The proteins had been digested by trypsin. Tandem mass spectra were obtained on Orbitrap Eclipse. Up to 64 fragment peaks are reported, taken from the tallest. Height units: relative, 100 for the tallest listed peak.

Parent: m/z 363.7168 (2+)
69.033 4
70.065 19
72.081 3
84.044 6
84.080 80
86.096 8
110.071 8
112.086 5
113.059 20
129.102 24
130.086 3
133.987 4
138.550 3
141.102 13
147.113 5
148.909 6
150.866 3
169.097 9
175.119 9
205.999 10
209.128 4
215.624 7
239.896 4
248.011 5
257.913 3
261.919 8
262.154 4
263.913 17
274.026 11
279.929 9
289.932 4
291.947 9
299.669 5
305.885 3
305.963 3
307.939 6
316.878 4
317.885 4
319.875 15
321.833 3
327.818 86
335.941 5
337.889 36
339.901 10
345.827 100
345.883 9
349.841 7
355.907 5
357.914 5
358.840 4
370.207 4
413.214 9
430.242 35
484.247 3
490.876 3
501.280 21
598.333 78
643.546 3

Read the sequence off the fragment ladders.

The neutral mass of the precursor (m/z 363.7168, 2+) is 725.419 Da.

y ladder from the C-terminus, baseline water + proton = 19.018:
y1 175.119: +156.101 = R
y2 262.154: +87.035 = S
y4 430.242: +168.088 = a gap, perhaps A + P
y5 501.280: +71.038 = A
y6 598.333: +97.053 = P
From: last y ion; to: whole peptide (MH+); difference: 128.09 = K

From these steps alone: KPA[gap 168.088]SR.

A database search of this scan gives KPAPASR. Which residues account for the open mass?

PA accounts for the 168.088 gap (calc. 168.090).
Whole peptide: calculated 725.418 Da, measured 725.419.

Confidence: very likely
Matched peaks:
m/z 70.07: imm(P)
m/z 84.08: imm(K-NH3)
m/z 112.09: imm(R-NH3)
m/z 175.12: y1
m/z 209.13: b2-NH3
m/z 215.62: y4(2+)
m/z 262.15: y2
m/z 299.67: y6(2+)
m/z 413.21: y4-NH3
m/z 430.24: y4
m/z 484.25: y5-NH3
m/z 501.28: y5
m/z 598.33: y6